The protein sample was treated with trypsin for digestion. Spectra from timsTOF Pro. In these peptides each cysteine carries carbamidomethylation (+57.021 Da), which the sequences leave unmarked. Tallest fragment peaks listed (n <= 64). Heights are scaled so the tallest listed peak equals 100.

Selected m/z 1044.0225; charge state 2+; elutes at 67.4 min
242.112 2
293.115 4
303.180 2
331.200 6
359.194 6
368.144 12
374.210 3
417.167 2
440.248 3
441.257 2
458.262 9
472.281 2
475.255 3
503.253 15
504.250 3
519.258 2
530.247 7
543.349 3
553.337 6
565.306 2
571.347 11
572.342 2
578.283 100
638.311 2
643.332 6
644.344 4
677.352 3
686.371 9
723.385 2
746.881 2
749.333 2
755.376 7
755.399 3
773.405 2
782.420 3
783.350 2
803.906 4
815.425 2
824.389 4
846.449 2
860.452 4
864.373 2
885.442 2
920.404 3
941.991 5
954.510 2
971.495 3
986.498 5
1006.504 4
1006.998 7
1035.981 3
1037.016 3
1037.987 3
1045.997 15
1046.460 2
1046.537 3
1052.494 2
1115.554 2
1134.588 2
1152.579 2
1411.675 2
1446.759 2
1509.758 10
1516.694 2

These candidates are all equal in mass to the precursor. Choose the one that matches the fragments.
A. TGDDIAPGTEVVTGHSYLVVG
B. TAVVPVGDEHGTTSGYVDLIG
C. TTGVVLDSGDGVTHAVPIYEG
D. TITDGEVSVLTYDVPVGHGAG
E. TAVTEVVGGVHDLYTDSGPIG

Answer: C

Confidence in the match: confident
Identified fragments: y(3)+ = 368.14 | y(5)+ = 578.28 | y(6)+ = 677.35 | y(8)+ = 885.44 | y(9)+ = 986.50 | y(15)+ = 1516.69 | b(4)+ = 359.19 | b(5)+ = 458.26 | b(6)+ = 571.35 | b(7)+ = 686.37 | b(8)+ = 773.41 | b(16)+ = 1509.76 | b(16)++ = 755.38 | b(17)++ = 803.91 | b(18)++ = 860.45 | b(19)++ = 941.99 | b(20)++ = 1006.50 | b(3)-H2O+ = 242.11 | b(5)-H2O+ = 440.25 | b(6)-H2O+ = 553.34 | b(8)-H2O+ = 755.40 | a(4)+ = 331.20 | a(6)+ = 543.35 | int YE = 293.12 | int PIY = 374.21 | int PIYE = 503.25 | b(20)++ iso1 = 1007.00